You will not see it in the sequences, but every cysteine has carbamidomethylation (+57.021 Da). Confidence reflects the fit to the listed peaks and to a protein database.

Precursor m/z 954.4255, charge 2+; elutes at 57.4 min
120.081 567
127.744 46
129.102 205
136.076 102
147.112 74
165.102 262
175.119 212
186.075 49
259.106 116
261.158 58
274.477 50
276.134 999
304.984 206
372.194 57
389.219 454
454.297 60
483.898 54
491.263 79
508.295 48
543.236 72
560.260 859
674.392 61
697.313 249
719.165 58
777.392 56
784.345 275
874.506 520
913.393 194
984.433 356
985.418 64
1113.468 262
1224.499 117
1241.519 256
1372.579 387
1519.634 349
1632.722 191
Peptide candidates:
* FQLFMQEAESHPQCR, almost certain
PTMs: only the fixed ones
Elemental formula: C82H122N24O25S2
Calculated mass: 1906.8454 Da
Bonds covered: 11 of 14
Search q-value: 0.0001
From protein: Rho guanine nucleotide exchange factor 11 (Arhgef11, Q68FM7)
Residues: 883-897
Stretches of unproven order: F1-Q2, P12-C14
Marked peaks:
120.081 567 immonium F
127.744 46 none
129.102 205 none
136.076 102 none
147.112 74 none
165.102 262 none
175.119 212 y1
186.075 49 none
259.106 116 b2-17
261.158 58 internal LF
274.477 50 none
276.134 999 b2
304.984 206 none
372.194 57 b3-17
389.219 454 b3
454.297 60 none
483.898 54 none
491.263 79 none
508.295 48 none
543.236 72 y4-17
560.260 859 y4
674.392 61 none
697.313 249 y5
719.165 58 none
777.392 56 none
784.345 275 y6
874.506 520 none
913.393 194 y7
984.433 356 y8
985.418 64 none
1113.468 262 y9
1224.499 117 y10-17
1241.519 256 y10
1372.579 387 y11
1519.634 349 y12
1632.722 191 y13

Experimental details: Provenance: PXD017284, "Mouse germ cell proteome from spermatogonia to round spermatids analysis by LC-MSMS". Sample origin: Mus musculus. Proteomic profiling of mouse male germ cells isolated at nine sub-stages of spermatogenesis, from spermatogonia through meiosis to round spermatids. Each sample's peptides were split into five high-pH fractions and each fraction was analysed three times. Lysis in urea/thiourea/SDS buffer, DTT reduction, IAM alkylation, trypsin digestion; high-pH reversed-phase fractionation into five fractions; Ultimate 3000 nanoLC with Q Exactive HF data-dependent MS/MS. The sample: material: male germ cells; fraction: fraction 3. Digested with trypsin. Measured on Q Exactive HF (HCD).